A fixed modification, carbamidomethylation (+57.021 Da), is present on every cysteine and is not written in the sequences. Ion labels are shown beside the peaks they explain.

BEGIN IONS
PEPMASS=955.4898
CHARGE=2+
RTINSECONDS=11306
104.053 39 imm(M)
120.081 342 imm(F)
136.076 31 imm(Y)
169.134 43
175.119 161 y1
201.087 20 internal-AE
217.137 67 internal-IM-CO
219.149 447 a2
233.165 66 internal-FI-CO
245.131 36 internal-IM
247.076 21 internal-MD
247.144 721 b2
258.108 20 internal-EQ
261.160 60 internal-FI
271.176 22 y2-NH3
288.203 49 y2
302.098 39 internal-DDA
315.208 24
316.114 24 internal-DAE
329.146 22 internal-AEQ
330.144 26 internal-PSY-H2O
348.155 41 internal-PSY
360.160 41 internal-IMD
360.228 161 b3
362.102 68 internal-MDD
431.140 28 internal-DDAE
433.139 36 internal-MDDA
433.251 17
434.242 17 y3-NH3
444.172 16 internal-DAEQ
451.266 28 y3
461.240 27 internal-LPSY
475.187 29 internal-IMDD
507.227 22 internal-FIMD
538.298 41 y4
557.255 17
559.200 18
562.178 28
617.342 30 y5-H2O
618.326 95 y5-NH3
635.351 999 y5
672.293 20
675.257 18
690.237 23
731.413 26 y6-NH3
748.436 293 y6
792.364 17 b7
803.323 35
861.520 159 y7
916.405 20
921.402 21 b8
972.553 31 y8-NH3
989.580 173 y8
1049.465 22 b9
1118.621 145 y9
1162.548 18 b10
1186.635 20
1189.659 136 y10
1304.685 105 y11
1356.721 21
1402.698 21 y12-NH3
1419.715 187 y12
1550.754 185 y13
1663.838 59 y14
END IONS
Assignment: VFIMDDAEQLLPSYLR - very strong, 99%
Error: -0.3 ppm
Explained intensity: 95%
Bonds covered: 14 of 15
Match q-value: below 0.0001
From protein: Chaperone protein HtpG (htpG, Q7WQ31)
Neutral mass: 1908.965 Da
Order taken from the database: V1-F2

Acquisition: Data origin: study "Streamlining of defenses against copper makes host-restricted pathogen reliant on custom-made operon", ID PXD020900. The sample derives from Bordetella bronchiseptica. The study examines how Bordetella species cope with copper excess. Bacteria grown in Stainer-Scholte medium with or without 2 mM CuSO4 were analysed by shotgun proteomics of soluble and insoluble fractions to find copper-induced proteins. Conditions of this sample: material: cells; medium: Stainer-Scholte medium. Proteins were cut into peptides with trypsin. Instrument: Q Exactive.